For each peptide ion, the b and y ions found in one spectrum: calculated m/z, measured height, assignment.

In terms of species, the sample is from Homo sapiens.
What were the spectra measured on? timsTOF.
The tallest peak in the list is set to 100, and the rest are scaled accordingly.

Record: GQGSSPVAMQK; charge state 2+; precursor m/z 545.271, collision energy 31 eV
275.171 18 y2
477.249 23 y4
576.317 31 y5
613.294 15 b7
673.370 100 y6
760.402 38 y7
847.434 37 y8
904.456 44 y9

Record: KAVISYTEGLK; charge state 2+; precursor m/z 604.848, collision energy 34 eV
200.139 69 b2
299.208 100 b3
317.218 70 y3
412.292 44 b4
446.261 45 y4
547.309 77 y5
662.387 41 b6
710.372 85 y6
797.404 89 y7
892.477 24 b8
910.488 46 y8
949.499 16 b9
1009.556 64 y9
1062.583 49 b10
1080.594 37 y10

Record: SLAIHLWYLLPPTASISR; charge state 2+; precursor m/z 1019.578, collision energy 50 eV
272.160 81 b3
522.303 75 b5
533.304 100 y5
635.388 46 b6
731.405 39 y7
821.467 35 b7
828.457 29 y8
941.541 71 y9
984.530 52 b8
1054.625 8 y10
1097.614 19 b9
1403.768 27 y12
1516.852 12 y13

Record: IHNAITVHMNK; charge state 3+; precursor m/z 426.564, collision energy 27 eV
251.150 92 b2
261.156 77 y2
265.131 69 y4^2
365.193 53 b3
392.196 34 y3
436.230 54 b4
443.748 70 b8^2
529.255 55 y4
549.314 100 b5
628.324 47 y5
729.371 51 y6
842.455 20 y7

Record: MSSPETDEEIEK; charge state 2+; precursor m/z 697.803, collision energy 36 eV
518.282 41 y4
647.325 100 y5
762.352 73 y6
863.399 79 y7
992.442 59 y8
1089.495 51 y9
1176.527 50 y10
1263.559 12 y11

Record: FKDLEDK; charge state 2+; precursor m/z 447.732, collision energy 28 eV
262.140 40 y2
391.182 39 y3
391.198 15 b3
504.266 43 y4
504.282 25 b4
619.293 100 y5
633.324 14 b5
747.388 69 y6
748.351 11 b6

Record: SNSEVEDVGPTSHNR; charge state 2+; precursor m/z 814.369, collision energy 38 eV
289.162 31 y2
418.157 37 b4
426.221 43 y3
513.253 29 y4
517.225 100 b5
646.268 46 b6
711.353 47 y6
761.295 71 b7
768.375 83 y7
860.363 42 b8
867.443 19 y8
917.385 43 b9
982.470 66 y9
1111.513 71 y10
1210.581 40 y11
1339.624 8 y12

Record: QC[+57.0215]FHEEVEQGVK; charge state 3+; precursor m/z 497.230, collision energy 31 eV
303.203 100 y3
431.261 73 y4
527.762 80 y9^2
530.214 52 b8^2
560.304 95 y5
601.296 22 y10^2
659.372 82 y6
672.288 41 b11^2
788.415 27 y7
831.309 36 b6
917.457 46 y8
1054.516 30 y9

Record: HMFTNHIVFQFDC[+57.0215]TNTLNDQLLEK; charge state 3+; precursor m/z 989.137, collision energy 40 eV
373.208 83 y6^2
389.239 8 y3
441.208 62 b7^2
490.742 40 b8^2
564.276 51 b9^2
628.306 18 b10^2
630.382 47 y5
724.856 65 y12^2
745.409 44 y6
782.370 64 y13^2
859.452 33 y7
881.409 17 b7
889.893 68 b14^2
946.914 31 b15^2
972.536 29 y8
980.477 17 b8
993.467 49 y16^2
1043.001 100 y17^2
1073.584 29 y9
1127.546 8 b9

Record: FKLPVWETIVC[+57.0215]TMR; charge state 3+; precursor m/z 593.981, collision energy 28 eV
276.171 21 b2
306.159 31 y2
333.657 31 y5^2
389.255 21 b3
407.207 23 y3
450.753 35 b7^2
486.307 22 b4
501.276 13 b8^2
567.238 100 y4
585.376 30 b5
666.306 79 y5
696.344 21 y11^2
771.455 17 b6
779.390 18 y6
880.438 24 y7
900.498 23 b7
1001.545 27 b8
1009.481 21 y8
1195.560 19 y9